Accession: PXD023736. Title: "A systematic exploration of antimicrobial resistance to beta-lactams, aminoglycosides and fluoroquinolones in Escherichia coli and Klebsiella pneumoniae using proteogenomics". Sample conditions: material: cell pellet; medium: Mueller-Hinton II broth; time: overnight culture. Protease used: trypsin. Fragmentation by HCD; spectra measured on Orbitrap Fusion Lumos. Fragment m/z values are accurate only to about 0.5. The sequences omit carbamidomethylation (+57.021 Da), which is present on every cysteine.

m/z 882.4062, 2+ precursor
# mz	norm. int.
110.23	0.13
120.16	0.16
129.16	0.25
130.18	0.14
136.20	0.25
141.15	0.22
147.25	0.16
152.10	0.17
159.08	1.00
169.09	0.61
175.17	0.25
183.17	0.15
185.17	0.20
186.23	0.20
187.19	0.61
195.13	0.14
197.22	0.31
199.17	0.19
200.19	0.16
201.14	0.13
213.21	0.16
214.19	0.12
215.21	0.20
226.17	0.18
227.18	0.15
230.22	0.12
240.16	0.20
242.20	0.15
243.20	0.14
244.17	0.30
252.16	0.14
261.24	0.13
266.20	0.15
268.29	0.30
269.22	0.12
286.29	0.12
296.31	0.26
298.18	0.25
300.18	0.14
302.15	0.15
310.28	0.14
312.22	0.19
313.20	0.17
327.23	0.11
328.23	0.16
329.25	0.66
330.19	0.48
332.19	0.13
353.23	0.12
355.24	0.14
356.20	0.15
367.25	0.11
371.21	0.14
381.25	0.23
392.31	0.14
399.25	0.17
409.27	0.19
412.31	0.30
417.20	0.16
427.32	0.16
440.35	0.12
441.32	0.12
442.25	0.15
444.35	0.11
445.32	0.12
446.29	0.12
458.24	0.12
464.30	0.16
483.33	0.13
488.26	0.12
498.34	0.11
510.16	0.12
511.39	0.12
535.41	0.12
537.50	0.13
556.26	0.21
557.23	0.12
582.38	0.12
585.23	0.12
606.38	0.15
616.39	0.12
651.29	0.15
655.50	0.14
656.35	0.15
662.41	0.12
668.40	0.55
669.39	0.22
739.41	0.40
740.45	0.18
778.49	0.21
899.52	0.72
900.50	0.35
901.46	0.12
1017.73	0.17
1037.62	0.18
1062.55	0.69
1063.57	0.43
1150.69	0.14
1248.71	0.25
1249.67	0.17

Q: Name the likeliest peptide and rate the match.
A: SVVDDWYCAPLEGPR
Estimated probability: 99%

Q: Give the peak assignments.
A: 899.52 -> y8+, 1062.55 -> y9+, 329.25 -> y3+, 187.19 -> b2+, 169.09 -> b2-H2O+, 668.40 -> y6+, 1063.57 -> y9+ iso1, 739.41 -> y7+, 900.50 -> y8+ iso1, 268.29 -> b3-H2O+, 1248.71 -> y10+, 175.17 -> y1+, 136.20 -> Imm-Y, 669.39 -> y6+ iso1, 312.22 -> y3-NH3+, 740.45 -> y7+ iso1, 1249.67 -> y10+ iso1, 286.29 -> b3+, 488.26 -> a5+, 458.24 -> y4+, 498.34 -> b5-H2O+

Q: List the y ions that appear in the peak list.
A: y1, y3, y4, y6, y7, y8, y9 and y10.

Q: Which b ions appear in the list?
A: b2 and b3.